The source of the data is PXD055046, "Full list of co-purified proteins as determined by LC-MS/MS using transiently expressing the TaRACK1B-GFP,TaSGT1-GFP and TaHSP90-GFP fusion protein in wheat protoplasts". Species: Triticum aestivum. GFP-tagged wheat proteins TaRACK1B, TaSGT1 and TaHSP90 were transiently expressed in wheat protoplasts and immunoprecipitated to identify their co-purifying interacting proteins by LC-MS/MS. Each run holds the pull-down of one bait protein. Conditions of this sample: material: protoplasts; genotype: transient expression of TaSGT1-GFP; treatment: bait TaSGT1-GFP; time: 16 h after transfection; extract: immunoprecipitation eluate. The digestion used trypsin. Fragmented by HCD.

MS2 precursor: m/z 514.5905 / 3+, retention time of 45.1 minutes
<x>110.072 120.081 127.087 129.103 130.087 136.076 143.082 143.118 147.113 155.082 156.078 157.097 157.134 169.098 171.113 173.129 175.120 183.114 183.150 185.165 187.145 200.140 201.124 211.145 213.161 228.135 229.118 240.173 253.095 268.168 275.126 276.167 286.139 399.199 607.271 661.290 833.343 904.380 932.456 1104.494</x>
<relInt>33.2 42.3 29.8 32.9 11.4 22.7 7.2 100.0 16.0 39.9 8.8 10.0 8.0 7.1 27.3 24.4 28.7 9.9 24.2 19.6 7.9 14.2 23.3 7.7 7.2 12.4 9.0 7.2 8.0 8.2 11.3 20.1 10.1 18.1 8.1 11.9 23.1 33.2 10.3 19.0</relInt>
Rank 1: GLGPISLAGDFDHDK [very high]
Elemental formula: C68H104N18O23
Share of listed intensity explained: 74%
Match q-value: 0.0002
Marked peaks:
147.113,y(1)+
399.199,y(3)+
661.290,y(5)+
833.343,y(7)+
904.380,y(8)+
1104.494,y(10)+
171.113,b(2)+
228.135,b(3)+
129.103,y(1)-H2O+
130.087,y(1)-NH3+
143.118,a(2)+
200.140,a(3)+
127.087,internal-GP-CO
155.082,internal-GP
173.129,internal-IS-CO
183.114,internal-IS-H2O
183.150,internal-PI-CO
201.124,internal-IS
211.145,internal-PI
253.095,internal-DH
268.168,internal-LGP
110.072,imm H
120.081,imm F